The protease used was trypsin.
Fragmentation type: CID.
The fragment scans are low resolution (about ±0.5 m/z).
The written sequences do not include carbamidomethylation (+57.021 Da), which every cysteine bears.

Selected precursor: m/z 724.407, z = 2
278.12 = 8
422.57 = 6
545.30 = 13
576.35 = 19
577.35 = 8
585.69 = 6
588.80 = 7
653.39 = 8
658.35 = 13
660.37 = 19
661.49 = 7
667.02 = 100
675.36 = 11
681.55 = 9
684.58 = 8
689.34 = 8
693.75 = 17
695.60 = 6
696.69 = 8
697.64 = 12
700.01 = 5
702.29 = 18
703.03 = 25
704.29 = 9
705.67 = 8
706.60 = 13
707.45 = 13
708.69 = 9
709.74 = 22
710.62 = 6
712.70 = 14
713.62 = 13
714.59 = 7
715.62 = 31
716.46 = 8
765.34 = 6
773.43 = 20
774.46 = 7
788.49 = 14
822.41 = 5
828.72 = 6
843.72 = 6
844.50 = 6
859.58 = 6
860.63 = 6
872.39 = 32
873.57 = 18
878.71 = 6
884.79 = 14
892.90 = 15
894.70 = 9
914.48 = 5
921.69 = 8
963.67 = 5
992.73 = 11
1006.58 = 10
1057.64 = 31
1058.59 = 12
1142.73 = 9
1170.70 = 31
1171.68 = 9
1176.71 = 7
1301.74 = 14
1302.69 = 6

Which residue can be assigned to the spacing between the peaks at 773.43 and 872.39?
Peak-to-peak difference 98.96; matches valine (V), residue mass 99.07.

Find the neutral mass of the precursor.
1446.799 Da, obtained as 2 × (m/z − 1.00728).

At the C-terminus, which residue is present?
That is lysine (K).

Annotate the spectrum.
y2+	278.12
y5+	576.35
y6+	675.36
y7+	788.49
y11+	1176.71
y11++	588.80
y12++	667.02
b6+	660.37
b7+	773.43
b8+	872.39
b10+	1057.64
b11+	1170.70
b12+	1301.74
y6-NH3+	658.35
a8+	844.50
a11+	1142.73
precursor-H2O++	715.62
y5+ 13C	577.35
b6+ 13C	661.49
b7+ 13C	774.46
b8+ 13C	873.57
b10+ 13C	1058.59
b11+ 13C	1171.68
b12+ 13C	1302.69

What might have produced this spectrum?
* DRAIGFLVGQIMK (confidence 0.99)

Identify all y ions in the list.
y2, y5, y6, y7, y11 and y12.